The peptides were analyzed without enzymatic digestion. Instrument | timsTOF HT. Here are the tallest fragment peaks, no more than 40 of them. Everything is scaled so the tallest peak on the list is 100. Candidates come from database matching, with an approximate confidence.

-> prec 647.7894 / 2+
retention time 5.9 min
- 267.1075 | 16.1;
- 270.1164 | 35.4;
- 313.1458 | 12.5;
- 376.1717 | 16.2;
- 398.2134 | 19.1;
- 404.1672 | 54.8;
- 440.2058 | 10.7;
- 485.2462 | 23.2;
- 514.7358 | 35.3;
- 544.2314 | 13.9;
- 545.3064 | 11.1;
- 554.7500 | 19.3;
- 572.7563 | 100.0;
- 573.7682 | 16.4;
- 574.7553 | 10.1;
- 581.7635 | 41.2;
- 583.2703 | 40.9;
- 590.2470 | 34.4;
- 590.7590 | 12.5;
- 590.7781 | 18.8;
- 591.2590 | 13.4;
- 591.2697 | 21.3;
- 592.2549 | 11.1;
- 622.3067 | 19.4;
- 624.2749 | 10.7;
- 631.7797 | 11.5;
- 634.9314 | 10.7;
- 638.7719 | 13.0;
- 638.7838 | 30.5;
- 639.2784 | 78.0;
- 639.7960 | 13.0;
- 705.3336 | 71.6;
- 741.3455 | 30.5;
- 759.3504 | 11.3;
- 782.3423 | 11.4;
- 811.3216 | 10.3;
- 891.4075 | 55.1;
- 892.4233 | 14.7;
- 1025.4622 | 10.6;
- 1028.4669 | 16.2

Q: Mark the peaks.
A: 267.1075 b2, 270.1164 y2, 376.1717 a3, 398.2134 y3, 404.1672 b3, 485.2462 y4, 514.7358 y8++, 544.2314 int HWGY, 572.7563 b9-H2O++, 574.7553 y9-NH3++, 581.7635 b9++, 583.2703 y9++, 590.2470 b4, 638.7838 p-H2O++, 639.2784 p-NH3++, 705.3336 y6, 891.4075 y7, 1025.4622 b8, 1028.4669 y8

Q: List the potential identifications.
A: (ac)-SHHWGYSKHN (confidence 0.99)

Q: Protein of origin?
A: Carbonic anhydrase 2 (Ca2, P00920), residues 2 to 11 (other genes whose proteins hold it: 1).

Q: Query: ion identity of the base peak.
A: mz=572.7563; ion=b9-H2O++; description=the first 9 residues (SHHWGYSKH), charge 2+ after loss of water